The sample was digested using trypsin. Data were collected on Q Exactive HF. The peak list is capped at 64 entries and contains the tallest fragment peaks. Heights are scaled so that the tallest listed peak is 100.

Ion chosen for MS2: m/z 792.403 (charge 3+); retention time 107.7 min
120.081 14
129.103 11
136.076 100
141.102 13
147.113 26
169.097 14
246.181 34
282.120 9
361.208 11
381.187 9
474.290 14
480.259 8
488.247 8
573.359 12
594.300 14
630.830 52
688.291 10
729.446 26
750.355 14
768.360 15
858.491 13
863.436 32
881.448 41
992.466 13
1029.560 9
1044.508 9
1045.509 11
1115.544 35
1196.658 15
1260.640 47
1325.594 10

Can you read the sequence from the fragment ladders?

At charge 3+, a precursor m/z of 792.403 gives a neutral mass of 2374.187 Da.

y ions read from the C-terminal end; the starting point is water plus a proton (19.018):
y1 147.113: +128.095 = K
y2 246.181: +99.068 = V
y3 361.208: +115.027 = D
y4 474.290: +113.082 = L/I
y5 573.359: +99.069 = V
y ion 729.446: +156.087 = a gap that fits R, or G + V (order open)
y ion 858.491: +129.045 = E
y ion 1260.640: +402.149 = a gap that this step does not resolve
Interval from the last y ion to the full peptide (MH+): 1114.55 = a gap that this step does not resolve

b ions, from the N-terminus, starting at a proton (1.007):
b ion 282.120: +281.113 = a gap that this step does not resolve
b ion 381.187: +99.067 = V
b ion 480.259: +99.072 = V
b ion 594.300: +114.041 = N
b ion 768.360: +174.060 = possibly S + S
b ion 881.448: +113.088 = L/I
b ion 1044.508: +163.060 = Y
b ion 1115.544: +71.036 = A

So far the sequence reads [gap 281.113]VVN[gap 174.060]LYA[gap 402.149]E[gap 156.087]VLDVK, with masses in place of the unread parts. Leu and Ile weigh the same, so both are written L.

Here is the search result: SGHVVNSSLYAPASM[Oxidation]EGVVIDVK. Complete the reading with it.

SGH weighs 281.112, for the gap of 281.113.
SS weighs 174.064, for the gap of 174.060.
PASM[Oxidation] weighs 402.157, for the gap of 402.149.
GV weighs 156.090, for the gap of 156.087.
Peptide mass: 2374.184 Da (calculated).

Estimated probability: 0.99
Fragment assignments: y1 = 147.11; y2 = 246.18; y3 = 361.21; y4 = 474.29; y5 = 573.36; y7 = 729.45; y8 = 858.49; y12 = 1260.64; y12++ = 630.83; b3 = 282.12; b4 = 381.19; b5 = 480.26; b6 = 594.30; b8 = 768.36; b9 = 881.45; b10 = 1044.51; b11 = 1115.54; y1-H2O = 129.10; b8-H2O = 750.36; b9-H2O = 863.44; internal AP-CO = 141.10; internal AP = 169.10; immonium Y = 136.08